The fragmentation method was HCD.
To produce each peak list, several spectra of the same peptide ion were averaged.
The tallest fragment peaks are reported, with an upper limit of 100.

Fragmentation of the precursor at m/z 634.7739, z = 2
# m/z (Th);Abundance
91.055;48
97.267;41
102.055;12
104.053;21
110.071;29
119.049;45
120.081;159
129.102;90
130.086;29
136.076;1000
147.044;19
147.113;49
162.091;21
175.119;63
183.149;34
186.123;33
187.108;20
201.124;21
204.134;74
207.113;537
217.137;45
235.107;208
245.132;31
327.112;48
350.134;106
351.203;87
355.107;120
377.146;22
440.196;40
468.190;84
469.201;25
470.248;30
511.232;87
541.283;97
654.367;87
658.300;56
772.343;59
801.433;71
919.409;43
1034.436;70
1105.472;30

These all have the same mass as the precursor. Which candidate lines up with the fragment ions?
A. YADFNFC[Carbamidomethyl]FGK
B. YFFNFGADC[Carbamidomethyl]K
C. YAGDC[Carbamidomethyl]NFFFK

A fits best. The number of matched b and y ions is 11 for A, 2 for B and 4 for C.

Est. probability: 99%
Fragment annotation:
mz,ion
120.08,imm(F)
129.10,y1-H2O+
130.09,y1-NH3+
136.08,imm(Y)
147.11,y1+
186.12,y2-H2O+
187.11,y2-NH3+
204.13,y2+
207.11,a2+
235.11,b2+
350.13,b3+
351.20,y3+
377.15,int(DFN)
511.23,y4+
658.30,y5+
772.34,y6+
919.41,y7+
1034.44,y8+
1105.47,y9+